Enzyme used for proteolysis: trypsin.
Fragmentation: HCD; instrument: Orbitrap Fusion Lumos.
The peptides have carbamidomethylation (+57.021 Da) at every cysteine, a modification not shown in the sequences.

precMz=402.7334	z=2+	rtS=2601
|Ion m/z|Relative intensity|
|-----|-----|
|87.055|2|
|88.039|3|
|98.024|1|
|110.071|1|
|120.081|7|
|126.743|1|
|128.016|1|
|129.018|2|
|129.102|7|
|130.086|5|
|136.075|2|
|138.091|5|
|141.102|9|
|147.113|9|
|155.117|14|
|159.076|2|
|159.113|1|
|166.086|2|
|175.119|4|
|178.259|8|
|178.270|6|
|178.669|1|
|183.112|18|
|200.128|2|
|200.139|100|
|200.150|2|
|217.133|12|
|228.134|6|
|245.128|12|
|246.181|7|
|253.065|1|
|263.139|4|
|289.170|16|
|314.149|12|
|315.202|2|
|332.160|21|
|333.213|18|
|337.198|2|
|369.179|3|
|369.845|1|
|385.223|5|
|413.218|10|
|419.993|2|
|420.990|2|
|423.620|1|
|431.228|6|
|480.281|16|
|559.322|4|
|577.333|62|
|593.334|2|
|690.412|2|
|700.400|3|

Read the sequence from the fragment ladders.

Precursor neutral mass is 803.452 Da (m/z 402.7334, charge state 2+).

Take water plus a proton (19.018) as the start and read the y series from the C-terminus:
y1 147.113: +128.095 = K
y2 246.181: +99.068 = V
y3 333.213: +87.032 = S
y4 480.281: +147.068 = F
y5 577.333: +97.052 = P
y6 690.412: +113.079 = L/I
Remaining mass between the last y ion and MH+: 114.05 = N

The sequence assigned to this spectrum is NLPFSVK, and its computed mass is 803.454 Da. The steps do not tell L from I, so the letters chosen there are not shown by the ladders.

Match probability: 0.99
Peaks accounted for: y1 +K 147.113 | y2 +V 246.181 | y3 +S 333.213 | y4 +F 480.281 | y5 +P 577.333 | y5^2 289.170 | y6 +L 690.412 | b2 +NL 228.134 | y1-H2O 129.102 | y1-NH3 130.086 | y3-H2O 315.202 | y5-H2O 559.322 | y6-NH3^2 337.198 | a1 87.055 | a2 200.139 | int. PF-CO 217.133 | int. PF 245.128 | int. PFS-H2O 314.149 | int. PFS 332.160 | int. PFSV 431.228 | F immonium 120.081